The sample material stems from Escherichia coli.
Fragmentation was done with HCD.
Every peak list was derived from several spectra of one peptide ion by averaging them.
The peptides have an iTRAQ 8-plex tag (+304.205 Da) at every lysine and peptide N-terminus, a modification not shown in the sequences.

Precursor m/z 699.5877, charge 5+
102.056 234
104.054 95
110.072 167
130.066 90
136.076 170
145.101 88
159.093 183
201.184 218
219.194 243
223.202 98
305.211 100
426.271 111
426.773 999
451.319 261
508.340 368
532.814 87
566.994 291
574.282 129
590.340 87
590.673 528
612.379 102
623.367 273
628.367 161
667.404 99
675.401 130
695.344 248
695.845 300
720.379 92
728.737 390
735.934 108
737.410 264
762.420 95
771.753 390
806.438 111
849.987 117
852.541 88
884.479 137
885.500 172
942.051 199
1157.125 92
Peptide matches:
  KDPDVVAHIDAIWDELAIFNN(deam)GK, high, 99%
Formula: C138[13C]21H249N38[15N]3O46
Explained intensity: 71%
Bonds covered: 14 of 22
Protein match: 3-octaprenyl-4-hydroxybenzoate carboxy-lyase (ubiD, P0AAB4)
Taxon: Escherichia coli
Marked peaks:
102.056 234 immonium E
104.054 95 unknown
110.072 167 immonium H
130.066 90 unknown
136.076 170 unknown
145.101 88 unknown
159.093 183 immonium W
201.184 218 unknown
219.194 243 unknown
223.202 98 unknown
305.211 100 cleaved tag
426.271 111 unknown
426.773 999 b2++
451.319 261 y1
508.340 368 y2
532.814 87 b4++
566.994 291 b10+++
574.282 129 unknown
590.340 87 unknown
590.673 528 b11+++
612.379 102 unknown
623.367 273 y3
628.367 161 b12+++
667.404 99 b7++
675.401 130 unknown
695.344 248 unknown
695.845 300 unknown
720.379 92 y4-NH3
728.737 390 b14+++
735.934 108 b8++
737.410 264 y4
762.420 95 unknown
771.753 390 b15+++
806.438 111 unknown
849.987 117 b10++
852.541 88 b2
884.479 137 y5
885.500 172 b11++
942.051 199 b12++
1157.125 92 b15++